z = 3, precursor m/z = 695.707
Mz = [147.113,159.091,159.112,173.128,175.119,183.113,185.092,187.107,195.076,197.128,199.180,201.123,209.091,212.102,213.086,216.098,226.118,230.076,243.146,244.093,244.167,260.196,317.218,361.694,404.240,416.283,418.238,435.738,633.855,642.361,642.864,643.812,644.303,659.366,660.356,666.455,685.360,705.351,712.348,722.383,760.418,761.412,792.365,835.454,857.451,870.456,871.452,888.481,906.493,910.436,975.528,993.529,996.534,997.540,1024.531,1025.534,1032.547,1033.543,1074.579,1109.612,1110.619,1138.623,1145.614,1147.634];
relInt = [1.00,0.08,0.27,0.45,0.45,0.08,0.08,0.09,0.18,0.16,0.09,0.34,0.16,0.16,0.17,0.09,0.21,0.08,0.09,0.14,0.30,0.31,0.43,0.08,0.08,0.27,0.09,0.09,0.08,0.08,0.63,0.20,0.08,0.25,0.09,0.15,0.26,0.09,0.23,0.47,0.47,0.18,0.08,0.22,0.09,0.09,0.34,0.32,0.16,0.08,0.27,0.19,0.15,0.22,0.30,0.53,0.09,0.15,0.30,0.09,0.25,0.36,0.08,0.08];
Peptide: TVLM[+57.0215]NPNIASVQTNEVGLK
Estimated probability: 45%
Next best: another sequence or form (confidence 55%)
Measured neutral mass: 2084.099 Da
Peaks accounted for: 147.113: y1, 159.112: y3 2+, 173.128: a2, 183.113: b2-H2O, 201.123: b2, 260.196: y2, 317.218: y3, 416.283: y4, 435.738: y8-H2O 2+, 659.366: y6, 760.418: y7, 871.452: y8-NH3, 888.481: y8, 1074.579: y10, 1145.614: y11

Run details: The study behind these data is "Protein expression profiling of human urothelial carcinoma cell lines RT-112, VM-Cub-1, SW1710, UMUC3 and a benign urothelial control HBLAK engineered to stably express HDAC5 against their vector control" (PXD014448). Source organism: Homo sapiens. Experimental condition: strain: HBLAK; material: cultured cells; genotype: empty vector control; health: benign urothelial; medium: CnT-Prime epithelial culture medium. Digest: trypsin. The instrument was Q Exactive, and the fragmentation method was HCD.